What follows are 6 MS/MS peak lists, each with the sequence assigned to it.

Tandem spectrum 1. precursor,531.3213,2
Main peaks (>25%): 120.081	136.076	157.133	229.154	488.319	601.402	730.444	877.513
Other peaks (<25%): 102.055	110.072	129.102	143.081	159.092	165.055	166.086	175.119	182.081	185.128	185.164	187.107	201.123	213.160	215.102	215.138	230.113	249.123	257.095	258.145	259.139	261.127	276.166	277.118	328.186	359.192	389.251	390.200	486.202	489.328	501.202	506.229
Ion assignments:
y1: 175.12
y2: 276.17
y3: 389.25
y4: 488.32
y5: 601.40
y6: 730.44
y7: 877.51
b2: 185.13
y2-NH3: 259.14
a2: 157.13
int IV-CO: 185.16
int IV: 213.16
int LT: 215.14
int FE-CO: 249.12
int FE: 277.12
int IFE: 390.20
E immonium: 102.06
F immonium: 120.08
Likeliest peptide: AIFEIVLTR [99%]
Modifications: none
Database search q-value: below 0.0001
Protein match: U5 small nuclear ribonucleoprotein 200 kDa helicase (Brr2, Q9VUV9)

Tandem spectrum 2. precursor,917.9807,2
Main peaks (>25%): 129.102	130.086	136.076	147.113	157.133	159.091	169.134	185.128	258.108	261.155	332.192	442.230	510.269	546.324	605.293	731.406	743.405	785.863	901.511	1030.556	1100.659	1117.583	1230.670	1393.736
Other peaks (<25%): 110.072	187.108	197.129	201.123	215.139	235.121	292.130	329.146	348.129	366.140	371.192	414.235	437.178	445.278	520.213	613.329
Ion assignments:
y1: 147.11
y2: 261.16
y3: 332.19
y4: 445.28
y5: 546.32
y7: 731.41
y9: 901.51
y10: 1030.56
y11: 1117.58
y12: 1230.67
y13: 1393.74
b2: 185.13
b4: 371.19
b5: 442.23
b6: 605.29
y1-H2O: 129.10
y1-NH3: 130.09
a2: 157.13
a5: 414.24
int TL-H2O: 197.13
int IS: 201.12
int TL: 215.14
int EGA: 258.11
int GAY: 292.13
Y immonium: 136.08
Likeliest peptide: ALEGAYISEGLGQTLANK [99%]
Modifications: none
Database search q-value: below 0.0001
Protein match: HDC10856 (HDC10856, Q4PLW3)

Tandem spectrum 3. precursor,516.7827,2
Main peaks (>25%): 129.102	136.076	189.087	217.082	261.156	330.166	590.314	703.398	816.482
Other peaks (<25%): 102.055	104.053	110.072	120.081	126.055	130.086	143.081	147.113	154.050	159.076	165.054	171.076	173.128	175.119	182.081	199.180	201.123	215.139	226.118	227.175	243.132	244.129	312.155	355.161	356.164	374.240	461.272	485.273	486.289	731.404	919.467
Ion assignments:
y1: 175.12
y6: 731.40
y8: 919.47
E immonium: 102.06
M immonium: 104.05
Likeliest peptide: IGMTVNELR [90%]
Modifications: none
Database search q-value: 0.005
Protein match: Transcription elongation factor S-II (TfIIS, P20232)

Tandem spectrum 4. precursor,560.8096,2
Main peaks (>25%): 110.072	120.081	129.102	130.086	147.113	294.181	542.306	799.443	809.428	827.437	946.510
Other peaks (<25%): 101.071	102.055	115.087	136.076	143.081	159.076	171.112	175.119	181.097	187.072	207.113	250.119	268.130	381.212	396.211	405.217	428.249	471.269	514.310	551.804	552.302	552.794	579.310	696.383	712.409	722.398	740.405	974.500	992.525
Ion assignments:
y1: 147.11
y2: 294.18
y3: 381.21
y5: 579.31
b5: 471.27
b6: 542.31
b8: 740.41
b9: 827.44
b10: 974.50
y1-H2O: 129.10
y1-NH3: 130.09
b8-H2O: 722.40
b9-H2O: 809.43
b9-H2O++: 405.22
a6: 514.31
a8: 712.41
a9: 799.44
a10: 946.51
parent-H2O++: 551.80
parent-NH3++: 552.30
int GT: 159.08
F immonium: 120.08
Likeliest peptide: RVGGTAPTSFK [99%]
Modifications: none
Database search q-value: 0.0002
Protein match: LD24793p (Ref1, Q9V3E7)

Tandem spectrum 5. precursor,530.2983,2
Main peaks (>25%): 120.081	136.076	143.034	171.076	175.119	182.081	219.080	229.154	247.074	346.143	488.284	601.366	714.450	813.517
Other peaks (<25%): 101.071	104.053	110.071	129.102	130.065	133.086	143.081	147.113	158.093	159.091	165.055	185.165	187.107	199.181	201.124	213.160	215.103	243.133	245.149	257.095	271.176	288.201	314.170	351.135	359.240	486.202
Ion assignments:
y1: 175.12
y2: 288.20
y3: 359.24
y4: 488.28
y5: 601.37
y6: 714.45
y7: 813.52
b2: 247.07
b3: 346.14
y1-NH3: 158.09
y2-NH3: 271.18
a2: 219.08
int VL-CO: 185.17
int VL: 213.16
int IE: 243.13
int IEA: 314.17
M immonium: 104.05
Likeliest peptide: DMVLIEALR [99%]
Modifications: none
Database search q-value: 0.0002
Protein match: Probable ATP-dependent RNA helicase Dbp45A (Dbp45A, Q07886)

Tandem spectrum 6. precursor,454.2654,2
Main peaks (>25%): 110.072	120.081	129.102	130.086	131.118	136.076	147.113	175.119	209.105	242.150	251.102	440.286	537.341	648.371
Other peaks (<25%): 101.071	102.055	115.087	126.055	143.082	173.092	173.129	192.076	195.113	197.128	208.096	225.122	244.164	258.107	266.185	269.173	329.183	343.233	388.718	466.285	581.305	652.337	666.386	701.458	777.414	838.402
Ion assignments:
y1: 147.11
y3: 343.23
y4: 440.29
y5: 537.34
y5++: 269.17
y6: 666.39
b2: 242.15
y1-H2O: 129.10
y1-NH3: 130.09
y6-H2O: 648.37
y7-NH3: 777.41
y7-H2O++: 388.72
b2-NH3: 225.12
Q immonium: 101.07
E immonium: 102.06
Likeliest peptide: LQEPPPVK [99%]
Modifications: none
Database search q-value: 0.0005
Protein match: U4/U6 small nuclear ribonucleoprotein Prp31 (Prp31, Q9VUM1)

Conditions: The sample comes from Drosophila melanogaster. Digestion protease: trypsin. Acquisition: HCD on Q Exactive.